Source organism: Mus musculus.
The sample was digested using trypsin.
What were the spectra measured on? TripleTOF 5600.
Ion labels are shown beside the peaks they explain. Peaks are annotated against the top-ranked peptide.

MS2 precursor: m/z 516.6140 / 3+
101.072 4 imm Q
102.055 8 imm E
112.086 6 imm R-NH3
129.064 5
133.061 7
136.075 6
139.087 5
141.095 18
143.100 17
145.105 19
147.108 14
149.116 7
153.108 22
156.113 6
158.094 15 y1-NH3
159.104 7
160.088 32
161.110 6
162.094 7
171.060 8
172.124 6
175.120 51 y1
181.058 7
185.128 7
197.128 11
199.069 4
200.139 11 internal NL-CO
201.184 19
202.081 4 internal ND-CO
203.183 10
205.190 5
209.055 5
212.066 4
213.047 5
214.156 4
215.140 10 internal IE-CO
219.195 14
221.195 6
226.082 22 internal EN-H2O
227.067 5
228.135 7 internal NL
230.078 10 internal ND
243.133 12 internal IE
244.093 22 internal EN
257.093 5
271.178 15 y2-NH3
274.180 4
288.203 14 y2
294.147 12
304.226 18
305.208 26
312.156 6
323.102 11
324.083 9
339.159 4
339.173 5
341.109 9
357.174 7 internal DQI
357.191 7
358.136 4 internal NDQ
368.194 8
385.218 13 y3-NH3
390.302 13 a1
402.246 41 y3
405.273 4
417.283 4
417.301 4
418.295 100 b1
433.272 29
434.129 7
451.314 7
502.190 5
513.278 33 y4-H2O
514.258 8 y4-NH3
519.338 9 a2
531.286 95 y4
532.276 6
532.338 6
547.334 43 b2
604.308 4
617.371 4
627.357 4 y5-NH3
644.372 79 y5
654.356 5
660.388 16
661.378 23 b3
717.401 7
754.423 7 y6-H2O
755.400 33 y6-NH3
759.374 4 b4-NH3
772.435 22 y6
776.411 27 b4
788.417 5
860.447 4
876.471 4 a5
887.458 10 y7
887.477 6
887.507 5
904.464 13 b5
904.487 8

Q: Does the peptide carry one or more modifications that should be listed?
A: Yes. What should be reported: an iTRAQ 8-plex tag on the N-terminus.

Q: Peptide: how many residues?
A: 10 amino acid residues.

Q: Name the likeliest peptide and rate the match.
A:
1. (+304.21)-LENDQIENLR | 0.99